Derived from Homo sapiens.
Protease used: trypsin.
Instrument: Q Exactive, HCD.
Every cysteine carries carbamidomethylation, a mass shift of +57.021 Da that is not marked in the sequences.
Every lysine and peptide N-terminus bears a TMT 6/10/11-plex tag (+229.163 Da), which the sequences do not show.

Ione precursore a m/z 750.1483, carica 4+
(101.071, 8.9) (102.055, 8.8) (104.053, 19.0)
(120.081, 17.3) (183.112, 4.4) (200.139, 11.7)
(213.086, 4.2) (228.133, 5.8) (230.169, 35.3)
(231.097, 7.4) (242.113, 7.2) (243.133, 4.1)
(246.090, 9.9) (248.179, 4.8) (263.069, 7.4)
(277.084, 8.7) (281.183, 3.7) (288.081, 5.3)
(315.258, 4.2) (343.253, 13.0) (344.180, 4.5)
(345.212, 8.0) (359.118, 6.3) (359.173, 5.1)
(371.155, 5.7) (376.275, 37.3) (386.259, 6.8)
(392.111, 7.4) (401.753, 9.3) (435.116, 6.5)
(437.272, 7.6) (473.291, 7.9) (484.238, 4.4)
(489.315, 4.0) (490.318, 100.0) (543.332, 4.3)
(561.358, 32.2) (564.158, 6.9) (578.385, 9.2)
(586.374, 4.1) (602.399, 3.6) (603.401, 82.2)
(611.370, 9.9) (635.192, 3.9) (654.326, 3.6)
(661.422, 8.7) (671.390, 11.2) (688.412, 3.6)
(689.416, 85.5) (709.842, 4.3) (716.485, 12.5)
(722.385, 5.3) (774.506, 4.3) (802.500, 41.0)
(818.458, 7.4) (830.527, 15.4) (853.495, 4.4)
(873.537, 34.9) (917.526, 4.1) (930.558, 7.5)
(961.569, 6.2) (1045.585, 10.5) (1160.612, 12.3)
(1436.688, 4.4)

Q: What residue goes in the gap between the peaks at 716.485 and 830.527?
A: The residue matching the gap of 114.042 is asparagine (N), residue mass 114.043.

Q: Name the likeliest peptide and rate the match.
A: LFAQLAGDDM[Oxidation]EVSATELMNILNK
Confidence: 0.99
Runners-up: -

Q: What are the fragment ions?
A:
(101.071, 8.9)[Q immonium] (102.055, 8.8)[E immonium] (104.053, 19.0)[M immonium]
(120.081, 17.3)[F immonium] (183.112, 4.4)[?] (200.139, 11.7)[int NI-CO]
(213.086, 4.2)[int TE-H2O] (228.133, 5.8)[int NI] (230.169, 35.3)[tag ion]
(231.097, 7.4)[int TE] (242.113, 7.2)[?] (243.133, 4.1)[int EL]
(246.090, 9.9)[int MN] (248.179, 4.8)[?] (263.069, 7.4)[int DM[Oxidation]]
(277.084, 8.7)[int M[Oxidation]E] (281.183, 3.7)[?] (288.081, 5.3)[int GDD]
(315.258, 4.2)[a1+] (343.253, 13.0)[b1+] (344.180, 4.5)[int TEL]
(345.212, 8.0)[?] (359.118, 6.3)[int AGDD] (359.173, 5.1)[int LMN]
(371.155, 5.7)[?] (376.275, 37.3)[y1+] (386.259, 6.8)[?]
(392.111, 7.4)[int DM[Oxidation]E] (401.753, 9.3)[?] (435.116, 6.5)[int GDDM[Oxidation]]
(437.272, 7.6)[?] (473.291, 7.9)[y2-NH3+] (484.238, 4.4)[?]
(489.315, 4.0)[?] (490.318, 100.0)[b2+] (543.332, 4.3)[?]
(561.358, 32.2)[b3+] (564.158, 6.9)[?] (578.385, 9.2)[?]
(586.374, 4.1)[y3-NH3+] (602.399, 3.6)[?] (603.401, 82.2)[y3+]
(611.370, 9.9)[?] (635.192, 3.9)[?] (654.326, 3.6)[?]
(661.422, 8.7)[a4+] (671.390, 11.2)[?] (688.412, 3.6)[?]
(689.416, 85.5)[b4+] (709.842, 4.3)[?] (716.485, 12.5)[y4+]
(722.385, 5.3)[?] (774.506, 4.3)[a5+] (802.500, 41.0)[b5+]
(818.458, 7.4)[?] (830.527, 15.4)[y5+] (853.495, 4.4)[?]
(873.537, 34.9)[b6+] (917.526, 4.1)[?] (930.558, 7.5)[b7+]
(961.569, 6.2)[y6+] (1045.585, 10.5)[b8+] (1160.612, 12.3)[b9+]
(1436.688, 4.4)[b11+]